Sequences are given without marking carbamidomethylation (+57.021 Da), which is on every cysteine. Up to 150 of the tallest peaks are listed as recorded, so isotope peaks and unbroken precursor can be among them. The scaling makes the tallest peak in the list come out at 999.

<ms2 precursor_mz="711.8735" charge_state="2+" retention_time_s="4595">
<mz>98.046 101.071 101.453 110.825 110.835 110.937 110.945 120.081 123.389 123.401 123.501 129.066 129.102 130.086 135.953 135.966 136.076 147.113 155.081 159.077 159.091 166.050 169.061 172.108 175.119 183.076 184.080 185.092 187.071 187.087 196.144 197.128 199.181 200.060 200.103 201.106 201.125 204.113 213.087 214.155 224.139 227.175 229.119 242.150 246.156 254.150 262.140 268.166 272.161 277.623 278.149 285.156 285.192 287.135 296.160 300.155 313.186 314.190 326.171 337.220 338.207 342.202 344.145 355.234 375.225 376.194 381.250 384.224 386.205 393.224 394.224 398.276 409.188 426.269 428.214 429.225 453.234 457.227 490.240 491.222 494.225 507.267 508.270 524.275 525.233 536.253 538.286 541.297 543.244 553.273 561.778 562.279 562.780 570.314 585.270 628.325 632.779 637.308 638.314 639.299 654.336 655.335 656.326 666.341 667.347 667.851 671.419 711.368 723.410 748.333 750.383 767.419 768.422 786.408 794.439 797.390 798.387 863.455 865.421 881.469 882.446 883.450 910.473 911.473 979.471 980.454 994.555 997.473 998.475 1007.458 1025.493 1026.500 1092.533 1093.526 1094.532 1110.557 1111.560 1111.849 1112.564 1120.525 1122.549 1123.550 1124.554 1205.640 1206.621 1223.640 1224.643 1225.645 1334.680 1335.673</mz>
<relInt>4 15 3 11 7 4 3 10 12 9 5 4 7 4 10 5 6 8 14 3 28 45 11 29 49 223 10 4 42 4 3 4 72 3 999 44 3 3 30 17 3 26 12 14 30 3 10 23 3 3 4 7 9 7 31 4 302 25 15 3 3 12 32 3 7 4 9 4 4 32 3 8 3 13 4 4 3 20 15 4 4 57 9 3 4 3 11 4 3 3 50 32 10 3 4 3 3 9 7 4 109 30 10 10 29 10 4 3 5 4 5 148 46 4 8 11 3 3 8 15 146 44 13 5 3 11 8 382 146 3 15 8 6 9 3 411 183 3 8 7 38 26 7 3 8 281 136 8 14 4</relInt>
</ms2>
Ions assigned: y1 (175.119), y2 (246.156), y3 (393.224), y4 (507.267), y5 (654.336), y6 (767.419), y7 (882.446), y8 (997.473), y9 (1110.557), y10 (1223.640), b2 (200.103), b3 (313.186), b4 (426.269), b5 (541.297), b6 (656.326), y3-NH3 (376.194), y4-NH3 (490.240), y5-NH3 (637.308), y7-NH3 (865.421), y8-H2O (979.471), y8-NH3 (980.454), y9-NH3 (1093.526), y10-H2O (1205.640), y10-NH3 (1206.621), y11-NH3 (1334.680), y11-H2O++ (667.347), b2-NH3 (183.076), b3-NH3 (296.160), b5-NH3 (524.275), b6-NH3 (639.299), a2 (172.108), a3 (285.192), a4 (398.276), a6 (628.325), int. II-CO (199.181), int. ID-CO (201.125), int. QI-CO (214.155), int. II (227.175), int. ID (229.119), int. QI (242.150), int. IID (342.202), int. IDD (344.145), int. QII (355.234), int. FNF (409.188), int. IIDD (457.227), immonium Q (101.071), immonium F (120.081), b2-NH3 13C (184.080), b2 13C (201.106), b3 13C (314.190), y3 13C (394.224), y4 13C (508.270), y5-NH3 13C (638.314), y5 13C (655.335), y11-H2O++ 13C (667.851), y6 13C (768.422), y7 13C (883.450), y8 13C (998.475), y9-NH3 13C (1094.532), y9 13C (1111.560), y9 13C2 (1112.564), y10 13C (1224.643), y10 13C2 (1225.645), y11-NH3 13C (1335.673)
Candidate: AQIIDDLFNFAR
Probability: 99%
Mods: none; Molecular formula: C65H99N17O19; Precursor mass error: +1.5 ppm; Share of listed intensity explained: 85%; Backbone bonds with an ion: 10 of 11; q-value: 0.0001; Residues whose order the peaks leave open: A1-Q2

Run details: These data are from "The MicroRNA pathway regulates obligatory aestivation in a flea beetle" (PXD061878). Derived from Psylliodes chrysocephalus. Experimental condition: material: whole body, adult females (pool of 4). The enzyme used for digestion was trypsin. Recorded with HCD fragmentation (instrument: Q Exactive).